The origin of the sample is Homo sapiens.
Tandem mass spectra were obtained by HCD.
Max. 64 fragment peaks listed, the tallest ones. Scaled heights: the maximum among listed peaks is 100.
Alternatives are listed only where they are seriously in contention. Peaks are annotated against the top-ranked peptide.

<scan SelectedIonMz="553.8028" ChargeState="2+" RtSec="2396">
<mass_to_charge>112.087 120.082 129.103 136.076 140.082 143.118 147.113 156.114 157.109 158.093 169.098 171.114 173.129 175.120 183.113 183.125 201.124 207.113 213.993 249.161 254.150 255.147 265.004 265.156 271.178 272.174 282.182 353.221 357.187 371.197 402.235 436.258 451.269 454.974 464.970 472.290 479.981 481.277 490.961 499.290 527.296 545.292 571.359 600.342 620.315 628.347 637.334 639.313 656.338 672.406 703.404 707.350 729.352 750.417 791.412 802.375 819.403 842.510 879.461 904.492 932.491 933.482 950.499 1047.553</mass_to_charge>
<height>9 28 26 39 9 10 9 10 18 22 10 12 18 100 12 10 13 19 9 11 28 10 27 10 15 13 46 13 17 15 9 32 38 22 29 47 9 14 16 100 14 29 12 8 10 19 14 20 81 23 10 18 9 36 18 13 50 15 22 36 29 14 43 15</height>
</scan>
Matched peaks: y1 = 175.120; y3 = 451.269; y5 = 637.334; y6 = 750.417; y7 = 879.461; y8 = 950.499; b3 = 357.187; b5 = 527.296; b6 = 656.338; b7 = 819.403; b8 = 932.491; y1-H2O = 157.109; y1-NH3 = 158.093; y2-NH3 = 271.178; b5-H2O 2+ = 255.147; b6-NH3 = 639.313; b7-NH3 = 802.375; a6 = 628.347; a7 = 791.412; a8 = 904.492; prec-NH3 2+ = 545.292; internal LG-CO = 143.118; internal LG = 171.114; internal AELG = 371.197; immonium R-NH3 = 112.087; immonium Y = 136.076
Peptide call: RAELGEYIR (0.99)
Molecular formula: C48H79N15O15; Monoisotopic mass: 1105.5880 Da; Mass error: +2.7 ppm; Cleavages seen: 8 of 8; Protein's organism: Homo sapiens; Residues the ladder does not order: none